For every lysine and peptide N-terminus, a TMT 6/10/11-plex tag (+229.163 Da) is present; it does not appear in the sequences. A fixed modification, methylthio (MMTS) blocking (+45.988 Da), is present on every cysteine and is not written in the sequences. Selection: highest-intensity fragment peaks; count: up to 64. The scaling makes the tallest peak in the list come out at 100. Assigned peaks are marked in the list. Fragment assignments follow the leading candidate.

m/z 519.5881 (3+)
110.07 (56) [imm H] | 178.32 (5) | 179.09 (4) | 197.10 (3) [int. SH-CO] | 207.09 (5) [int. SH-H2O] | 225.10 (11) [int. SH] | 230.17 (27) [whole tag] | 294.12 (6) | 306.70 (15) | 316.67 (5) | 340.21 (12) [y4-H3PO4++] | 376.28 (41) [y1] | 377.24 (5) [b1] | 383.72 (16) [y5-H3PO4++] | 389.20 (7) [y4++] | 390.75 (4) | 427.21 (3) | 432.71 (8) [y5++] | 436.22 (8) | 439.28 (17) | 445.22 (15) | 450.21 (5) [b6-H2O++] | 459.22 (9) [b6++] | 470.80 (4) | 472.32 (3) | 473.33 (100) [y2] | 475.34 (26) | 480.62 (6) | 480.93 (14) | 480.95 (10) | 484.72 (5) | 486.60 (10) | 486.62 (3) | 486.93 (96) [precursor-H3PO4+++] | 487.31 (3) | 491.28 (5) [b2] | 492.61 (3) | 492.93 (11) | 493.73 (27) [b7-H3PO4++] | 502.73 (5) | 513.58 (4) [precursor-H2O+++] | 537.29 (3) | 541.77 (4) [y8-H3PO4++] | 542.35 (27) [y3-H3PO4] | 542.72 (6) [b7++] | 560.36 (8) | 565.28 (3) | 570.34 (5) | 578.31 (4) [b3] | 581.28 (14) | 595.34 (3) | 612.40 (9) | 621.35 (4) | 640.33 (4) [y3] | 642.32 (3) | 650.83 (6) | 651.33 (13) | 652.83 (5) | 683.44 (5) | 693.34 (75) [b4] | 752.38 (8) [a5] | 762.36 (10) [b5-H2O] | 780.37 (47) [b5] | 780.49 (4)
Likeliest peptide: FNSDSHS(+79.97)PK (99%)
Mods: phosphorylation on S7 | Theoretical neutral mass: 1555.7438 Da | Precursor mass error: -0.8 ppm | Backbone bonds with an ion: 8 of 8 | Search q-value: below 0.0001 | Source protein: Rho GTPase-activating protein 12 (Arhgap12, Q8C0D4) | Residues: 157-165

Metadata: The sample analysed here came from Mus musculus. Sample conditions: strain: C57BL/6J; material: quadriceps muscle; extract: TiO2 phosphopeptide enrichment (acetyl-lysine flow-through); sex: female; mixed groups: young, aged, aged + Corylin, pooled reference. Enzyme: trypsin. Spectra from Orbitrap Fusion Lumos.